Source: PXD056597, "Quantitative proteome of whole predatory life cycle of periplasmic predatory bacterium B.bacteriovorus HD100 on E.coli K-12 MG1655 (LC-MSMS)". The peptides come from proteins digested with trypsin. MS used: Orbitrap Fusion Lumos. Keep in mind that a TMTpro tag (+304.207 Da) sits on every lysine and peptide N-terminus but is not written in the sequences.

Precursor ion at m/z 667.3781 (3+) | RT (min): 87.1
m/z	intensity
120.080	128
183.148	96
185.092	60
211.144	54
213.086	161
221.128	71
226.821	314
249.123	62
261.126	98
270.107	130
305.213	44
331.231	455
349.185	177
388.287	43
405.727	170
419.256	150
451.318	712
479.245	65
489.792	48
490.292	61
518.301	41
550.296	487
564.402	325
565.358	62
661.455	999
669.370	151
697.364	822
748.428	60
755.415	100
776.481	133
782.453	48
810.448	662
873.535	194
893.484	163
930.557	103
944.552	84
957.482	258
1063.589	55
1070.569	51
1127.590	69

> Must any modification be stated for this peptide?
The answer is yes: oxidation on M5.

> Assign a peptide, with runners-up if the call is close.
{"NMFLM[+15.9949]LGPDPLK": "confident, 99%"}

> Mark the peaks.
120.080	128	immonium F
183.148	96	int. PL-CO
185.092	60	int. PD-CO
211.144	54	int. PL
213.086	161	int. PD
221.128	71	?
226.821	314	?
249.123	62	?
261.126	98	int. LM[+15.9949]
270.107	130	int. GPD
305.213	44	whole tag
331.231	455	y_3++
349.185	177	?
388.287	43	?
405.727	170	?
419.256	150	b_1+
451.318	712	y_1+
479.245	65	?
489.792	48	?
490.292	61	?
518.301	41	?
550.296	487	b_2+
564.402	325	y_2+
565.358	62	?
661.455	999	y_3+
669.370	151	a_3+
697.364	822	b_3+
748.428	60	?
755.415	100	?
776.481	133	y_4+
782.453	48	a_4+
810.448	662	b_4+
873.535	194	y_5+
893.484	163	b_5-CH4SO+
930.557	103	y_6+
944.552	84	?
957.482	258	b_5+
1063.589	55	b_7-CH4SO+
1070.569	51	b_6+
1127.590	69	b_7+

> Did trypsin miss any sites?
Count: 0.